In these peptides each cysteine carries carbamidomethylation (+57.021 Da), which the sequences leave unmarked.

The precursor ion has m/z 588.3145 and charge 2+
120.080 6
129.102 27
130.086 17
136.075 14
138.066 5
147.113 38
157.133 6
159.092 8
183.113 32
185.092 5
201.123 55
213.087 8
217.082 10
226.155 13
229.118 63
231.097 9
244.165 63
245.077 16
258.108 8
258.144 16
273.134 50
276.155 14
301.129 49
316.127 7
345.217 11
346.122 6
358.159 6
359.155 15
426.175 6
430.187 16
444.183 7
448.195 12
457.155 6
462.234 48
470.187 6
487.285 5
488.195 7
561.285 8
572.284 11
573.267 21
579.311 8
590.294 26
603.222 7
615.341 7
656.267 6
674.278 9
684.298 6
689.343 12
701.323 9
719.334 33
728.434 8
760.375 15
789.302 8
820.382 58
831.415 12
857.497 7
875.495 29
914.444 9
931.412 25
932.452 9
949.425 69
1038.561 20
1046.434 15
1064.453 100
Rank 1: HYFLQAATPK 0.99
Chemical formula: C56H82N14O14 | Calculated monoisotopic mass: 1174.6135 Da | Error: +0.8 ppm | Intensity explained: 38% | Cleavages seen: 9 of 9 | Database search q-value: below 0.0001 | Organism: Homo sapiens | Neutral mass: 1174.614 Da
Fragment ions: 120.080 (imm(F)), 129.102 (y1-H2O), 130.086 (y1-NH3), 136.075 (imm(Y)), 147.113 (y1), 226.155 (y2-H2O), 244.165 (y2), 273.134 (a2), 301.129 (b2), 345.217 (y3), 430.187 (b3-H2O), 448.195 (b3), 487.285 (y5), 561.285 (b4), 579.311 (p-H2O 2+), 615.341 (y6), 689.343 (b5), 728.434 (y7), 760.375 (b6), 831.415 (b7), 857.497 (y8-H2O), 875.495 (y8), 914.444 (b8-H2O), 932.452 (b8), 1038.561 (y9)

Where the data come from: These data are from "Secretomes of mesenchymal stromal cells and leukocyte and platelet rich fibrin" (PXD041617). The sample was sourced from Homo sapiens. Experimental condition: material: L-PRF conditioned medium; extract: conditioned medium, 3 kDa ultrafiltration. Cleavage enzyme: trypsin. Instrument: LTQ Orbitrap Elite; fragmentation: HCD.